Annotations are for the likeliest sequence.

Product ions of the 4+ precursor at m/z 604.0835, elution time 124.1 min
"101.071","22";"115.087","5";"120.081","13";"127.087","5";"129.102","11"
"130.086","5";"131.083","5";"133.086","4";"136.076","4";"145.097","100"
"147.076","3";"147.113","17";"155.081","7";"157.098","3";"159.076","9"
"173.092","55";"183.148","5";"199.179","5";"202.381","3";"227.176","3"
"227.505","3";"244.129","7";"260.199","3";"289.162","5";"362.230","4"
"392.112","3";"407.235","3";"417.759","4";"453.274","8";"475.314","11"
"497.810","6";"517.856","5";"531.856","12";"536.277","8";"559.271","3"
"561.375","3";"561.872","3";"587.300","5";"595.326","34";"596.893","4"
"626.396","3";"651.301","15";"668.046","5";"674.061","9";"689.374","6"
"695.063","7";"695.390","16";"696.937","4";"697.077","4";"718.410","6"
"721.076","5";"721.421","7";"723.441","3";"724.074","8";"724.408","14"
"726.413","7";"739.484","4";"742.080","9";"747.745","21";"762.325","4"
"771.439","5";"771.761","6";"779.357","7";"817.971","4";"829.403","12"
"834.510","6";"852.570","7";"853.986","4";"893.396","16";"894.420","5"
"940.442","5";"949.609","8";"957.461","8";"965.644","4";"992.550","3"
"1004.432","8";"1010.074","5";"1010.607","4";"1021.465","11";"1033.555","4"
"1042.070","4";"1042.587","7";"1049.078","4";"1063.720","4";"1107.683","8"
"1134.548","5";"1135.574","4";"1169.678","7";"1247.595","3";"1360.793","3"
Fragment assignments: 147.113 -> y(1) +K; 260.199 -> y(2) +L; 407.235 -> y(3) +M(+15.99); 536.277 -> y(4) +E; 651.301 -> y(5) +D; 779.357 -> y(6) +Q; 893.396 -> y(7) +N; 1021.465 -> y(8) +Q; 1134.548 -> y(9) +I; 1042.070 -> y(17)++; 695.063 -> y(17)+++; 724.074 -> y(18)+++ +S; 747.745 -> y(19)+++ +A; 771.439 -> y(20)+++ +A; 173.092 -> b(2) +TA; 244.129 -> b(3) +A; 696.937 -> b(13)++; 817.971 -> b(15)++ +QN; 129.102 -> y(1)-H2O; 130.086 -> y(1)-NH3; 587.300 -> y(5)-CH4SO; 762.325 -> y(6)-NH3; 829.403 -> y(7)-CH4SO; 957.461 -> y(8)-CH4SO; 1004.432 -> y(8)-NH3; 559.271 -> y(9)-NH3++; 1033.555 -> y(17)-NH3++; 155.081 -> b(2)-H2O; 145.097 -> a(2); 131.083 -> internal AS-CO; 159.076 -> internal AS; 199.179 -> internal LL-CO; 227.176 -> internal LL; 392.112 -> internal DEM(+15.99); 101.071 -> imm Q; 724.408 -> y(18)+++ 13C
Candidate: TAASPIERVKLLIQNQDEM(+15.99)LK
Assignment confidence: low
Competing matches: TAASPIERVKILIQNQDEM(+15.99)IK (low)
Mass alone cannot separate the I and L versions.
Precursor neutral mass: 2412.305 Da

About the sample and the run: Species of origin: Saccharomyces cerevisiae. The sample: material: mitochondria. Enzyme used for proteolysis: trypsin. Mass spectrometer used: Orbitrap Exploris 480.